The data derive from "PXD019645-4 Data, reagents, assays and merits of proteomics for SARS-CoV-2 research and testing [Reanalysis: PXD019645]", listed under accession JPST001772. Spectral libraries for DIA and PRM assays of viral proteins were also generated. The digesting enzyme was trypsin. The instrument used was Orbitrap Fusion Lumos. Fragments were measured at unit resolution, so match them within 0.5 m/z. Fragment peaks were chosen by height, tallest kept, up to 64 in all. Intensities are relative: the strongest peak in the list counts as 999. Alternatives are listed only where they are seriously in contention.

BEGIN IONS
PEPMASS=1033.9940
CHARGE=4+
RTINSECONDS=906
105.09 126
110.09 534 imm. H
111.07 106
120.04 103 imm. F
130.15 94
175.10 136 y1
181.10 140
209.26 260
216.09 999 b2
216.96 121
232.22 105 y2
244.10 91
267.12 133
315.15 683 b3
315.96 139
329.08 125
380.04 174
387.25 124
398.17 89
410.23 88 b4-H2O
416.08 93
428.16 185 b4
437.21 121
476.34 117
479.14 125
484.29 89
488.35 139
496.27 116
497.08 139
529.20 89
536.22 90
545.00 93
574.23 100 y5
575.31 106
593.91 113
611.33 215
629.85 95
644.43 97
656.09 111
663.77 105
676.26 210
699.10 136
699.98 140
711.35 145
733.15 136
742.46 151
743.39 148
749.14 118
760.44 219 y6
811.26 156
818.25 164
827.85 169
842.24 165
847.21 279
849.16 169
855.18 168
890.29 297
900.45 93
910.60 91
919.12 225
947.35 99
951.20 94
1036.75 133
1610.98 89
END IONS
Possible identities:
- SQVLMSLHEMFPAVHAAEMAVQQNPHSWESWQTLGR (prob. 0.90)
Calculated monoisotopic mass: 4131.9506 Da
Precursor error: -0.9 ppm
Intensity explained: 30%
Bonds covered: 7 of 35
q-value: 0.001
Measured neutral mass: 4131.947 Da
Residues the ladder does not order: S1-Q2, M5-S30, Q32-L34